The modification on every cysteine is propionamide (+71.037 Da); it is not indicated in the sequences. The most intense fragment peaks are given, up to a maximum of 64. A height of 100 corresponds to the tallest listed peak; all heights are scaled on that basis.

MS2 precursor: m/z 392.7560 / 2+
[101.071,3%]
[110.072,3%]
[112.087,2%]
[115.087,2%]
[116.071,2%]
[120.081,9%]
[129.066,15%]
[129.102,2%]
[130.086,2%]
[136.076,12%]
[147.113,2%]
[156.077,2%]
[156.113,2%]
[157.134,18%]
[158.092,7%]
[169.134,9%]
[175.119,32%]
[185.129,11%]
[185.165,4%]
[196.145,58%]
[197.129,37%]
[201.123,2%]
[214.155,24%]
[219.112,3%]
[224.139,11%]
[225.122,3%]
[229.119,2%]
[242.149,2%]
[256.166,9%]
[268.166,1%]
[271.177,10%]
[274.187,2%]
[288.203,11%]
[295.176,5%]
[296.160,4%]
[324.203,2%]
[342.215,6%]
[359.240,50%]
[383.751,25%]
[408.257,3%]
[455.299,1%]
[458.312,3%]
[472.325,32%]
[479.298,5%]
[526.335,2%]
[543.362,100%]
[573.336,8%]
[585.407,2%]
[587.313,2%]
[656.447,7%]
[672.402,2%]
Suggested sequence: QIALALR (90%); alternatively QLALAIR (5%)
Mods: none
Chemical formula: C35H65N11O9
Precursor mass error: +1.0 ppm
Intensity explained: 67%
Bonds covered: 6 of 6
Marked peaks for the first candidate:
y(5)+ 543.362
y(3)+ 359.240
y(1)+ 175.119
y(4)+ 472.325
precursor-H2O++ 383.751
a(2)+ 214.155
internal-IA-CO 157.134
y(2)+ 288.203
internal-IA 185.129
b(2)-H2O+ 224.139
y(2)-NH3+ 271.177
internal-ALA 256.166
y(1)-NH3+ 158.092
y(6)+ 656.447
y(3)-NH3+ 342.215
b(3)-H2O+ 295.176
b(5)-H2O+ 479.298
b(3)-NH3+ 296.160
b(2)-NH3+ 225.122
a(1)+ 101.071
b(4)-H2O+ 408.257
b(2)+ 242.149
y(5)-NH3+ 526.335
imm. R-NH3 112.087
y(4)-NH3+ 455.299

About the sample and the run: Protease used: trypsin. Data acquired on Q Exactive.